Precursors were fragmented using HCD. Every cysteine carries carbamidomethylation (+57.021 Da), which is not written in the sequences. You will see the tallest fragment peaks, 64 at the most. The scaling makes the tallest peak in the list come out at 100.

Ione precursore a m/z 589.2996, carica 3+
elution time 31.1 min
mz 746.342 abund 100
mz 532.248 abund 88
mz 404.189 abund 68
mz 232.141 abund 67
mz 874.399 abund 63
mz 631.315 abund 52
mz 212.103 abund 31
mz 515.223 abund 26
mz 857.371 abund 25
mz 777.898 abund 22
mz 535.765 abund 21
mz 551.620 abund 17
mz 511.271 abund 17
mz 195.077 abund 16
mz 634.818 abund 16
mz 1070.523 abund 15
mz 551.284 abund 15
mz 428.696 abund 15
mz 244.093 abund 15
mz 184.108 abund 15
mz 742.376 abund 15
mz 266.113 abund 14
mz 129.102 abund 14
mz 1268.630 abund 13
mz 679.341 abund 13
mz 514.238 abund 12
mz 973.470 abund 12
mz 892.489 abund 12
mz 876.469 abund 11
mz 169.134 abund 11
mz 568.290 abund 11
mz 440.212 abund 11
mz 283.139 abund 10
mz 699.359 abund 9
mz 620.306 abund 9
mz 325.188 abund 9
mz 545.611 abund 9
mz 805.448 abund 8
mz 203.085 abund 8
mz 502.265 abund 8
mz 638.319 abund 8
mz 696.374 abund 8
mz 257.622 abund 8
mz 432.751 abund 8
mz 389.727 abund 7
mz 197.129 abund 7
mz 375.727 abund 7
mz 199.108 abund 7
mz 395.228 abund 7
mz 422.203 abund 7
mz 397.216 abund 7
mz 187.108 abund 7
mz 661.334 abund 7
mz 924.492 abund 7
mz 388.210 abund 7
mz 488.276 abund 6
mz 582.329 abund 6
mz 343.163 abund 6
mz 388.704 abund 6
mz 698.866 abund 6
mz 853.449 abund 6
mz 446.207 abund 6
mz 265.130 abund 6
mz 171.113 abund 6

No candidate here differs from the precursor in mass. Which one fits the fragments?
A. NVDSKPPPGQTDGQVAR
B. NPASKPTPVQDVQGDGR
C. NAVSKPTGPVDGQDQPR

B, which is NPASKPTPVQDVQGDGR. Counting the matched b and y ions gives 0 for A, 20 for B and 0 for C.

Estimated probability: 0.99
What each peak is:
y_2: 232.141
y_4: 404.189
y_5: 532.248
y_6: 631.315
y_7: 746.342
y_8: 874.399
y_9: 973.470
y_10: 1070.523
y_10++: 535.765
y_12: 1268.630
y_12++: 634.818
y_13++: 698.866
y_14++: 742.376
y_15++: 777.898
y_16+++: 551.284
b_2: 212.103
b_3: 283.139
b_7: 696.374
b_8++: 397.216
b_9: 892.489
b_11++: 568.290
y_5-H2O: 514.238
y_5-NH3: 515.223
y_5-H2O++: 257.622
y_8-NH3: 857.371
y_8-H2O++: 428.696
b_2-NH3: 195.077
b_3-H2O: 265.130
b_3-NH3: 266.113
b_7-NH3: 679.341
b_8-H2O++: 388.210
b_8-NH3++: 388.704
b_10-NH3++: 502.265
a_2: 184.108
internal-PV-CO: 169.134
internal-PT-CO: 171.113
internal-PV: 197.129
internal-PT: 199.108
internal-QD: 244.093
internal-PVQ: 325.188
internal-VQD: 343.163
internal-PTPV: 395.228
internal-PVQD: 440.212
internal-PASKPT: 582.329
internal-PTPVQD: 638.319
y_16+++ 13C: 551.620